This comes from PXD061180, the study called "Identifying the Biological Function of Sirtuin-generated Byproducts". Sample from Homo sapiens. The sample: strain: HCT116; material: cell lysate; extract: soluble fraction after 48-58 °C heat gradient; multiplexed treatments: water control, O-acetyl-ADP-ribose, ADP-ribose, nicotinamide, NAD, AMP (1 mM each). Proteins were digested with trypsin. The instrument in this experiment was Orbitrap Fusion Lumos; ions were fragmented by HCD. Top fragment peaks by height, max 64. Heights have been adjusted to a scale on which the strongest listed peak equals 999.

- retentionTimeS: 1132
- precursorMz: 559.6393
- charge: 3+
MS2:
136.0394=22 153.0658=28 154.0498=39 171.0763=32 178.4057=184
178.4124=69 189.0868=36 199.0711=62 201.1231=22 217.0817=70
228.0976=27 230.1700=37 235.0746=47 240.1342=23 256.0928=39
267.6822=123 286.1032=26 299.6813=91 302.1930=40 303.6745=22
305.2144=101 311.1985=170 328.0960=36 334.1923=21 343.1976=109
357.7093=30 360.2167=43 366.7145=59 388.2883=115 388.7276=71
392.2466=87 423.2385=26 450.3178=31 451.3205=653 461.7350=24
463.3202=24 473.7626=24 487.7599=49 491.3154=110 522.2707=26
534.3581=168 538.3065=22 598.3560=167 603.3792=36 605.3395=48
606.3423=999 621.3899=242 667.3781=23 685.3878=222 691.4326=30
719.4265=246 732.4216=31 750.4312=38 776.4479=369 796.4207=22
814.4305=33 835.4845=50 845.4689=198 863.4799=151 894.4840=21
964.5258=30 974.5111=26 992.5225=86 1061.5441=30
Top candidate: (tmtpro)-SVDLGSESM(ox)K(tmtpro)
Assignment confidence: confident, 99%
PTMs: a TMTpro tag on the N-terminus, oxidation on M9 and a TMTpro tag on K10 | Theoretical neutral mass: 1675.8948 Da | Error: +0.8 ppm | Backbone bonds with an ion: 9 of 9 | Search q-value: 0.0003 | Source protein: Hypoxia up-regulated protein 1 (HYOU1, Q9Y4L1) | Protein positions: 37-46 | Measured neutral mass: 1675.896 Da | Termini: one end was not made by the enzyme | Residues the ladder does not order: none
Labelled peaks: 451.3205 y1+, 598.3560 y2+, 299.6813 y2++, 685.3878 y3+, 343.1976 y3++, 814.4305 y4+, 392.2466 b1+, 491.3154 b2+, 606.3423 b3+, 719.4265 b4+, 776.4479 b5+, 863.4799 b6+, 992.5225 b7+, 534.3581 y2-CH4SO+, 267.6822 y2-CH4SO++, 621.3899 y3-CH4SO+, 667.3781 y3-H2O+, 311.1985 y3-CH4SO++, 334.1923 y3-H2O++, 750.4312 y4-CH4SO+, 796.4207 y4-H2O+, 894.4840 y6-CH4SO+, 845.4689 b6-H2O+, 974.5111 b7-H2O+, 1061.5441 b8-H2O+, 463.3202 a2+, 691.4326 a4+, 835.4845 a6+, 964.5258 a7+, 538.3065 prec-CH4SO+++, 189.0868 internal SE-CO, 199.0711 internal SE-H2O, 217.0817 internal SE, 235.0746 internal SM(ox), 305.2144 cleaved tag